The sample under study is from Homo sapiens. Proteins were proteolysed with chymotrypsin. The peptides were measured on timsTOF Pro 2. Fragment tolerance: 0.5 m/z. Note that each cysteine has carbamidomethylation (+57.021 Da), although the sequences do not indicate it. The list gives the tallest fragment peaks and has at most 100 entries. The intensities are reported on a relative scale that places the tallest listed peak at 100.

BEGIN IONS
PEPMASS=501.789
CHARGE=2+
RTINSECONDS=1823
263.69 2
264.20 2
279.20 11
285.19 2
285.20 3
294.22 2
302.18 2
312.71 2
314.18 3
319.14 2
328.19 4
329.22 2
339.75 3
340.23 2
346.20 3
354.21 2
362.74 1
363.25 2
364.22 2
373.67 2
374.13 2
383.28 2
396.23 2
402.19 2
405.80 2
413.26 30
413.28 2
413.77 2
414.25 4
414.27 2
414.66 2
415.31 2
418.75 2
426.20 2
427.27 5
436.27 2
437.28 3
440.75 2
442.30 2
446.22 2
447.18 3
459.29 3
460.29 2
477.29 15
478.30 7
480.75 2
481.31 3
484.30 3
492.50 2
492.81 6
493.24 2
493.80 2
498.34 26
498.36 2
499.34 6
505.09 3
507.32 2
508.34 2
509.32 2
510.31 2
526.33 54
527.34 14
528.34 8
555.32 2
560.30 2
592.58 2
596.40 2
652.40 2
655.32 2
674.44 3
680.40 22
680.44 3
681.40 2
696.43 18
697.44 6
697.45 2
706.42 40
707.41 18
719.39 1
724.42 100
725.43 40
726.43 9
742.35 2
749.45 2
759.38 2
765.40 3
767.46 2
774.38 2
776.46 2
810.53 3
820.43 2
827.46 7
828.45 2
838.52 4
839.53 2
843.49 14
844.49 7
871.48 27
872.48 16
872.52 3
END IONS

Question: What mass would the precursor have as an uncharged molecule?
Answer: 1001.563 Da = 2 × (m/z − 1.00728).

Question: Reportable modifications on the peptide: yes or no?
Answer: Nope.

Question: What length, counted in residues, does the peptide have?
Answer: Residue count: 8.

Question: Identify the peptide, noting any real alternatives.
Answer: RQQLPTFL - 99%

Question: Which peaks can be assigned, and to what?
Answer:
ion	m/z
y2	279.20
b2	285.20
b3-NH3	396.23
b3	413.26
y4-H2O	459.29
y4	477.29
a4	498.34
b4-NH3	509.32
b4	526.33
b4 13C	527.34
a6	696.43
b6-H2O	706.42
b6	724.42
b6 13C	725.43
a7	843.49
b7	871.48
b7 13C	872.48

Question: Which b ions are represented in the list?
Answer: b2, b3, b4, b6 and b7.

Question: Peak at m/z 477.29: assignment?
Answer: m/z 477.29, ion y4, the last 4 residues (PTFL), charge 1+.